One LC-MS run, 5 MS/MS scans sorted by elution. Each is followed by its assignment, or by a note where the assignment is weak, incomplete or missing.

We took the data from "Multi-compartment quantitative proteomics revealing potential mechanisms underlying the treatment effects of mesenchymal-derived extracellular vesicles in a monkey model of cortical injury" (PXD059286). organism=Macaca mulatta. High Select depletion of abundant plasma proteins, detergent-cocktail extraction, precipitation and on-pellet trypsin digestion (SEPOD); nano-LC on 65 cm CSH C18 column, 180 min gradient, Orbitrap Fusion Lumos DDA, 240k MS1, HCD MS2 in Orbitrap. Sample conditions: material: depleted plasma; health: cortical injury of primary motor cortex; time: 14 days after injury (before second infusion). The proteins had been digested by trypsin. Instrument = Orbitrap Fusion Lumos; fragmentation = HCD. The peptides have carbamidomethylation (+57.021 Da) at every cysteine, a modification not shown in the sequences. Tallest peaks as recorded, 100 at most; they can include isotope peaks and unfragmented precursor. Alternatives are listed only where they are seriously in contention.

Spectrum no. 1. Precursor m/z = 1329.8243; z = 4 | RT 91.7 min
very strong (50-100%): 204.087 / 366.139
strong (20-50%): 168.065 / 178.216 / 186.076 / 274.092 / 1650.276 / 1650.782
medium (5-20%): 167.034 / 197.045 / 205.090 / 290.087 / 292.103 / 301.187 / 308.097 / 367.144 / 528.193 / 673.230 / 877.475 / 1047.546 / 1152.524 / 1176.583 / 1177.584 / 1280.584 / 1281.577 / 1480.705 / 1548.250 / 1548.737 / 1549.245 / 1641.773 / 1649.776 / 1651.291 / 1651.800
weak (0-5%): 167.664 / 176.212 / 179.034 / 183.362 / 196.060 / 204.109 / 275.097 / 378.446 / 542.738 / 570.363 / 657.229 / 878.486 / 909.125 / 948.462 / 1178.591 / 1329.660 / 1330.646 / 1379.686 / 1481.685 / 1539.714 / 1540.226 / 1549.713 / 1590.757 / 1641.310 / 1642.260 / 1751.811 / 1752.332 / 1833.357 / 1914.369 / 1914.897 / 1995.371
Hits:
1) LSVDKNQYVEPEN(HexNAc4Hex5NeuAc1NeuGc1)VTVQCDSGYGIVGPK, fairly confident, 90%
Mass error: +1.7 ppm; Bonds covered: 10 of 27; Neutral mass: 5315.268 Da; Order not shown by the fragments: L1-Y8, P11-V14, C18-D19, S20-Y22, G23-V25, G26-K28
Ions assigned:
ion	m/z
oxonium HexNAc-2H2O	168.065
oxonium HexNAc-H2O	186.076
oxonium HexNAc	204.087
oxonium HexNAc iso1	205.090
oxonium NeuAc-H2O	274.092
oxonium NeuAc-H2O iso1	275.097
oxonium NeuGc-H2O	290.087
oxonium NeuAc	292.103
y3	301.187
oxonium NeuGc	308.097
oxonium HexHexNAc	366.139
oxonium HexHexNAc iso1	367.144
oxonium Hex2HexNAc	528.193
y6	570.363
oxonium HexHexNAcNeuAc	657.229
y9	877.475
y9 iso1	878.486
b8	948.462
b9	1047.546
y11	1152.524
b10	1176.583
b10 iso1	1177.584
b10 iso2	1178.591
y12	1280.584
y12 iso1	1281.577
y13	1379.686
y14	1480.705
Y0^2	1548.250
Y1^2	1649.776
Y1^2 iso1	1650.276
Y1^2 iso2	1650.782
Y1^2 iso3	1651.291

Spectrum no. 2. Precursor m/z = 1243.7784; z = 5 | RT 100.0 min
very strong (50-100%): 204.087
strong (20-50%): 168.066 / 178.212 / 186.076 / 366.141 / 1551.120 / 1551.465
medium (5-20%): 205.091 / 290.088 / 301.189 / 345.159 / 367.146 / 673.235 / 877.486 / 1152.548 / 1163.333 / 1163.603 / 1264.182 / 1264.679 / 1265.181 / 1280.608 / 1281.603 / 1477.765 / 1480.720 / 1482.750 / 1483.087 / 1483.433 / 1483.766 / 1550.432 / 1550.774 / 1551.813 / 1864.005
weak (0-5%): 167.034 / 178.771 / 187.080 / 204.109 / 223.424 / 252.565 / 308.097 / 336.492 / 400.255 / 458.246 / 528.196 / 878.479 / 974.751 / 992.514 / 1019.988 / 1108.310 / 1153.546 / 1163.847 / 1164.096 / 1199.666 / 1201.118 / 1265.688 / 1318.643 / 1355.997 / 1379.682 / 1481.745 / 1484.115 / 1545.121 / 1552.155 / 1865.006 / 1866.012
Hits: not identified
Neutral mass: 6213.856 Da

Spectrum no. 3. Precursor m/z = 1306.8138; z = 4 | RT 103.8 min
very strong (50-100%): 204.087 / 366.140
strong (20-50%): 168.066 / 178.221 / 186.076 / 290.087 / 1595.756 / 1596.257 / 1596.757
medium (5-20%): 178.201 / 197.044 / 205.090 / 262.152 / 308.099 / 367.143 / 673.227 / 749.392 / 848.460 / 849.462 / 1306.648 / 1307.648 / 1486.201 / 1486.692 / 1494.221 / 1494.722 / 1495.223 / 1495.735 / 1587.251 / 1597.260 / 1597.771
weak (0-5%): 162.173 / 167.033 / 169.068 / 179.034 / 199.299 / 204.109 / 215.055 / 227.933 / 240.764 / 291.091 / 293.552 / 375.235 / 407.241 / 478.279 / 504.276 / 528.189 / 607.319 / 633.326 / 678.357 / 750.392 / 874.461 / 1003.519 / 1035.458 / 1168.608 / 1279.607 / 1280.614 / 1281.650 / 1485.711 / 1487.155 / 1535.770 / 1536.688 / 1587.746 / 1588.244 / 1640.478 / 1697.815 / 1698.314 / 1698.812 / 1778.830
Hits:
1) VVHAAEAAVTAFNAQNN(HexNAc4Hex5NeuGc2)GSNFQLEEISR, fairly confident, 90%
Mass error: +2.0 ppm; Bonds covered: 12 of 27; Neutral mass: 5223.226 Da; Order not shown by the fragments: V1-A4, T10-N13, A14-F21, Q22-L23, S27-R28
Ions assigned:
ion	m/z
oxonium HexNAc-2H2O	168.066
oxonium HexNAc-2H2O iso1	169.068
oxonium HexNAc-H2O	186.076
oxonium HexNAc	204.087
oxonium HexNAc iso1	205.090
y2	262.152
oxonium NeuGc-H2O	290.087
oxonium NeuGc-H2O iso1	291.091
oxonium NeuGc	308.099
oxonium HexHexNAc	366.140
oxonium HexHexNAc iso1	367.143
y3	375.235
b4	407.241
b5	478.279
y4	504.276
oxonium Hex2HexNAc	528.189
b6	607.319
y5	633.326
b7	678.357
b8	749.392
b8 iso1	750.392
b9	848.460
b9 iso1	849.462
y7	874.461
y8-H2O	1003.519
b13	1281.650
Y0^2	1494.221
Y0^2 iso1	1494.722
Y0^2 iso2	1495.223
Y0^2 iso3	1495.735
Y1^2	1595.756
Y1^2 iso1	1596.257
Y1^2 iso2	1596.757
Y1^2 iso3	1597.260

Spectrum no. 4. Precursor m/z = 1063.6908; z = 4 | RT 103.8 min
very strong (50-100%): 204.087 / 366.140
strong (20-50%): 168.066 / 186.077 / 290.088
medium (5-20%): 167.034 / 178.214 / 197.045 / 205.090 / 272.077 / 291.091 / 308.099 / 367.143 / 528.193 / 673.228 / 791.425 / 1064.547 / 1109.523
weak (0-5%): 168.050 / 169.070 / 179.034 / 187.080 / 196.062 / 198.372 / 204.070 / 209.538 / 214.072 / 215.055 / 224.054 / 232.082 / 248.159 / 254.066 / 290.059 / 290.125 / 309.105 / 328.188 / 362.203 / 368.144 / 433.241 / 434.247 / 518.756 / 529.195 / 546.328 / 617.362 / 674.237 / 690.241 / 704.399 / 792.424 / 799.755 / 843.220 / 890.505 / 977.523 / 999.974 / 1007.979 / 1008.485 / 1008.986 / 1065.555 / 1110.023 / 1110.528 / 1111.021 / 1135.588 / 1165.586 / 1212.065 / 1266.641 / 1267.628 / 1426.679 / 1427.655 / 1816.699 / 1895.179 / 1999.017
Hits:
1) VIDFN(HexNAc4Hex5NeuGc2)CTTSSVSSALANTK, fairly confident, 90%
Mass error: +1.0 ppm; Bonds covered: 13 of 18; Neutral mass: 4250.734 Da; Order not shown by the fragments: V1-D3, F4-N5, T8-S9, T18-K19
Ions assigned:
ion	m/z
oxonium HexNAc-2H2O	168.066
oxonium HexNAc-2H2O iso1	169.070
oxonium HexNAc-H2O	186.077
oxonium HexNAc-H2O iso1	187.080
oxonium HexNAc	204.087
oxonium HexNAc iso1	205.090
y2	248.159
oxonium NeuGc-H2O	290.088
oxonium NeuGc-H2O iso1	291.091
oxonium NeuGc	308.099
oxonium NeuGc iso1	309.105
b3	328.188
y3	362.203
oxonium HexHexNAc	366.140
oxonium HexHexNAc iso1	367.143
oxonium HexHexNAc iso2	368.144
y4	433.241
y4 iso1	434.247
oxonium Hex2HexNAc	528.193
oxonium Hex2HexNAc iso1	529.195
y5	546.328
y6	617.362
y7	704.399
y8	791.425
y8 iso1	792.424
y9	890.505
y10	977.523
Y0^2	1007.979
Y0^2 iso1	1008.485
Y0^2 iso2	1008.986
Y1^2	1109.523
Y1^2 iso1	1110.023
Y1^2 iso2	1110.528
Y1^2 iso3	1111.021
y12	1165.586
y13	1266.641
y14	1426.679

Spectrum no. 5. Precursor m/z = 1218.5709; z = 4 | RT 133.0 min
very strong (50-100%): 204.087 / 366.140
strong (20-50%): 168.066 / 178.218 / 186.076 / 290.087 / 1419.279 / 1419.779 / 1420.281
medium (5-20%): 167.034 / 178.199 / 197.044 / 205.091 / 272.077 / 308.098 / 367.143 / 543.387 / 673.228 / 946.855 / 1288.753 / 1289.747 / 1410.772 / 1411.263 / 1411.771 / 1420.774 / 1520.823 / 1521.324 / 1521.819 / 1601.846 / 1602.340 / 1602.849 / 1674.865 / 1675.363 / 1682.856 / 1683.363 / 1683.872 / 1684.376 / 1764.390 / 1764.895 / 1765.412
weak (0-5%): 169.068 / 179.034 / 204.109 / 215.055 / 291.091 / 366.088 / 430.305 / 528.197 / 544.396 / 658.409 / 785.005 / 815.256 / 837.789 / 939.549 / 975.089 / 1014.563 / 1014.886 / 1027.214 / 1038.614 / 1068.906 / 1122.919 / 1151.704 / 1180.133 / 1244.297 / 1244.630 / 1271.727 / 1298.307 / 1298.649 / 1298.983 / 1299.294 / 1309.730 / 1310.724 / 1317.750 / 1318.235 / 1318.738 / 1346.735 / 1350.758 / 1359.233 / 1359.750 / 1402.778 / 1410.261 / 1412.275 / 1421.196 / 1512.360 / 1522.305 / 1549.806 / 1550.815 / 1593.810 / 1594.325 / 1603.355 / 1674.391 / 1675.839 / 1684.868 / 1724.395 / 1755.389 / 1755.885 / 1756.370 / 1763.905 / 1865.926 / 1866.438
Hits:
1) QLVEIEKVVLHPN(HexNAc4Hex5NeuGc2)YSQVDIGLIK, fairly confident, 90%
Mass error: +2.7 ppm; Bonds covered: 7 of 22; Neutral mass: 4870.254 Da; Order not shown by the fragments: Q1-V8, P12-V17, G20-K23
Ions assigned:
ion	m/z
oxonium HexNAc-2H2O	168.066
oxonium HexNAc-2H2O iso1	169.068
oxonium HexNAc-H2O	186.076
oxonium HexNAc	204.087
oxonium HexNAc iso1	205.091
oxonium NeuGc-H2O	290.087
oxonium NeuGc-H2O iso1	291.091
oxonium NeuGc	308.098
oxonium HexHexNAc	366.140
oxonium HexHexNAc iso1	367.143
y4	430.305
oxonium Hex2HexNAc	528.197
y5	543.387
y6	658.409
b8	939.549
b9	1038.614
b10	1151.704
b11-NH3	1271.727
b11	1288.753
b11 iso1	1289.747
Y0^2	1317.750
y12	1346.735
Y1^2	1419.279
Y1^2 iso1	1419.779
Y1^2 iso2	1420.281
Y1^2 iso3	1420.774
Y2^2	1520.823
Y2^2 iso1	1521.324
Y2^2 iso2	1521.819
Y3^2	1601.846
Y3^2 iso1	1602.340
Y3^2 iso2	1602.849
Y3^2 iso3	1603.355
Y4^2	1682.856
Y4^2 iso1	1683.363
Y4^2 iso2	1683.872
Y4^2 iso3	1684.376
Y5^2	1763.905